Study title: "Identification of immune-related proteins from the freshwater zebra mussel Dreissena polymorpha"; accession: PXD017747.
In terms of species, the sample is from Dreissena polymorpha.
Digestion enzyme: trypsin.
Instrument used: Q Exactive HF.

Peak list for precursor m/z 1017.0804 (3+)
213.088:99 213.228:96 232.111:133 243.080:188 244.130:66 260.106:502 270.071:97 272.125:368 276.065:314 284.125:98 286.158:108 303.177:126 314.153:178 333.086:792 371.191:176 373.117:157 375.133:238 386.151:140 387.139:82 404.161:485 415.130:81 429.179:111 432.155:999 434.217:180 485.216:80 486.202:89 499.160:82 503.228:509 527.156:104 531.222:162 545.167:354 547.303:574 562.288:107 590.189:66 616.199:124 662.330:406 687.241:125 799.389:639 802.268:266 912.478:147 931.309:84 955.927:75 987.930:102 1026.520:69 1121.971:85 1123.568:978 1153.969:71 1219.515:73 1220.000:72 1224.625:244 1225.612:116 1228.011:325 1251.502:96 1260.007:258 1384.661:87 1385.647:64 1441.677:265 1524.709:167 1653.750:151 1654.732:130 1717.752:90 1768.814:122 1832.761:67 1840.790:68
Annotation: 303.177 (y2 +QR) | 434.217 (y3 +M) | 547.303 (y4 +L) | 662.330 (y5 +D) | 799.389 (y6 +H) | 912.478 (y7 +I) | 1026.520 (y8 +N) | 1123.568 (y9 +P) | 562.288 (y9++) | 1224.625 (y10 +T) | 1384.661 (y11 +C[Carbamidomethyl]) | 1441.677 (y12 +G) | 1717.752 (y14 +EM[Oxidation]) | 1832.761 (y15 +D) | 987.930 (y17++ +AA) | 1153.969 (y20++ +C[Carbamidomethyl]GD) | 1260.007 (y22++ +PD) | 260.106 (b2 +VC[Carbamidomethyl]) | 375.133 (b3 +D) | 432.155 (b4 +G) | 531.222 (b5 +V) | 1524.709 (y13-CH4SO) | 1653.750 (y14-CH4SO) | 955.927 (y17-CH4SO++) | 1121.971 (y20-CH4SO++) | 1228.011 (y22-CH4SO++) | 1251.502 (y22-NH3++) | 232.111 (a2) | 404.161 (a4) | 503.228 (a5) | 213.088 (internal-PD) | 272.125 (internal-DGV) | 276.065 (internal-C[Carbamidomethyl]D) | 333.086 (internal-C[Carbamidomethyl]DG) | 373.117 (internal-PDC[Carbamidomethyl]) | 545.167 (internal-PDC[Carbamidomethyl]GD) | 616.199 (internal-PDC[Carbamidomethyl]GDA)
Top candidate: VC[Carbamidomethyl]DGVPDC[Carbamidomethyl]GDAADEM[Oxidation]GC[Carbamidomethyl]TPNIHDLMQR
P(correct): 99%
Not ruled out: none found
Mods: carbamidomethylation on C2, carbamidomethylation on C8, oxidation on M15 and carbamidomethylation on C17; Chemical formula: C119H189N37O47S5; Monoisotopic mass: 3048.2140 Da; Precursor mass error: +1.8 ppm; Measured neutral mass: 3048.219 Da; Stretches of unproven order: V1-C2, P6-D7, C8-D10, E14-M15, Q26-R27